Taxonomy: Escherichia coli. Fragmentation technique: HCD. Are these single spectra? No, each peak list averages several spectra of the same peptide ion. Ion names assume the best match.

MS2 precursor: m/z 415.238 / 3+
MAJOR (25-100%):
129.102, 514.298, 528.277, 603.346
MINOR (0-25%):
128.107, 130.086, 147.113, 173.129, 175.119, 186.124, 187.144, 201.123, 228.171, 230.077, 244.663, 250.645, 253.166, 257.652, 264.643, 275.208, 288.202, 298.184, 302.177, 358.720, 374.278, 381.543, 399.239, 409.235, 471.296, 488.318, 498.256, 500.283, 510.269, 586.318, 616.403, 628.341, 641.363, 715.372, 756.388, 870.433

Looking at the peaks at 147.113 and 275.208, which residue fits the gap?
Measured gap 128.095 versus residue mass 128.095: a match to lysine (K).

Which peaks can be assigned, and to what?
147.113 -> y1 +K | 275.208 -> y2 +K | 374.278 -> y3 +V | 488.318 -> y4 +N | 244.663 -> y4++ | 603.346 -> y5 +D | 302.177 -> y5++ | 358.720 -> y6++ +I | 399.239 -> b3 +LRS(ac) | 528.277 -> b4 +E | 264.643 -> b4++ | 641.363 -> b5 +I | 756.388 -> b6 +D | 870.433 -> b7 +N | 129.102 -> y1-H2O | 130.086 -> y1-NH3 | 471.296 -> y4-NH3 | 586.318 -> y5-NH3 | 253.166 -> b2-NH3 | 510.269 -> b4-H2O | 500.283 -> a4 | 409.235 -> precursor-H2O+++ | 228.171 -> int(VK) | 230.077 -> int(DN)

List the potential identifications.
LRS(ac)EIDNVKK - very strong